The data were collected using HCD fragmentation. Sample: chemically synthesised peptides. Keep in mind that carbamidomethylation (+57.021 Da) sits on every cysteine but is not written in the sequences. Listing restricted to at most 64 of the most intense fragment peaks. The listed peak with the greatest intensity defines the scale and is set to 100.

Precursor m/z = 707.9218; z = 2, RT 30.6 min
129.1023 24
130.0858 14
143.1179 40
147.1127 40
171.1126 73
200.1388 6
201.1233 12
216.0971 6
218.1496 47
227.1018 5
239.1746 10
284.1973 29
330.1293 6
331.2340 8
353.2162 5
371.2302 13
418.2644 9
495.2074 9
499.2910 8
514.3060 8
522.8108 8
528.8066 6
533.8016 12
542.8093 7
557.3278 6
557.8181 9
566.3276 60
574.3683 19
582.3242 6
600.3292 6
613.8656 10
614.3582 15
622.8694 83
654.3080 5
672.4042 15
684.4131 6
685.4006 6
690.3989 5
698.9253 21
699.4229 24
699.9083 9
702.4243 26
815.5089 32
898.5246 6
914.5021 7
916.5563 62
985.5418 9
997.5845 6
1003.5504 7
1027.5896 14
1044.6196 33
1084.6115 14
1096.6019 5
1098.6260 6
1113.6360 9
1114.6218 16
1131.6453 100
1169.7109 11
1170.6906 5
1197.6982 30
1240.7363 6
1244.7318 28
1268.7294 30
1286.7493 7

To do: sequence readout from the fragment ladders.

Neutral mass 1413.829 Da (precursor m/z 707.9218, 2+).

Reading the y ions from the C-terminus, with water plus a proton (19.018) as the start:
y1 147.1127: +128.0949 = K
y2 218.1496: +71.0369 = A
y3 331.2340: +113.0844 = L/I
y4 418.2644: +87.0304 = S
y5 574.3683: +156.1039 = R
y6 702.4243: +128.0560 = Q
y7 815.5089: +113.0846 = L/I
y8 916.5563: +101.0474 = T
y9 1044.6196: +128.0633 = Q
y10 1131.6453: +87.0257 = S
y11 1244.7318: +113.0865 = L/I
End of the y ladder to MH+: 170.10 = possibly A + V, or G + L/I

The b ions, taken from the N-terminus, build up from a proton (1.007):
b2 171.1126: +170.1053 = possibly A + V, or G + L/I
b3 284.1973: +113.0847 = L/I
b4 371.2302: +87.0329 = S
b5 499.2910: +128.0608 = Q
b6 600.3292: +101.0382 = T
b(n) 997.5845: +397.2553 = unidentified residues
b(n) 1084.6115: +87.0270 = S
b(n) 1197.6982: +113.0867 = L/I
b(n) 1268.7294: +71.0312 = A
MH+ less water exceeds the last b ion by 128.10, corresponding to K

Partial sequence: [170.1053]LSQTLQRSLAK. L stands for leucine or isoleucine, which have the same mass.

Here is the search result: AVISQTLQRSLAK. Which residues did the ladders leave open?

170.1053: AV, 170.106 by calculation
The whole peptide comes to 1413.830 Da, against 1413.829 measured.

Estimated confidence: 99%
Peak annotations: 129.10 y_1-H2O, 130.09 y_1-NH3, 143.12 a_2, 147.11 y_1, 171.11 b_2, 200.14 y_2-H2O, 201.12 y_2-NH3, 216.10 int SQ, 218.15 y_2, 284.20 b_3, 331.23 y_3, 353.22 b_4-H2O, 371.23 b_4, 418.26 y_4, 499.29 b_5, 522.81 y_9²⁺, 533.80 b_10-H2O²⁺, 542.81 b_10²⁺, 557.33 y_10-H2O²⁺, 557.82 y_10-NH3²⁺, 566.33 y_10²⁺, 574.37 y_5, 582.32 b_6-H2O, 600.33 b_6, 613.87 y_11-H2O²⁺, 614.36 y_11-NH3²⁺, 622.87 y_11²⁺, 672.40 y_12²⁺, 684.41 y_6-H2O, 685.40 y_6-NH3, 702.42 y_6, 815.51 y_7, 916.56 y_8, 997.58 b_9, 1027.59 y_9-NH3, 1044.62 y_9, 1084.61 b_10, 1113.64 y_10-H2O, 1114.62 y_10-NH3, 1131.65 y_10, 1197.70 b_11, 1240.74 a_12, 1244.73 y_11, 1268.73 b_12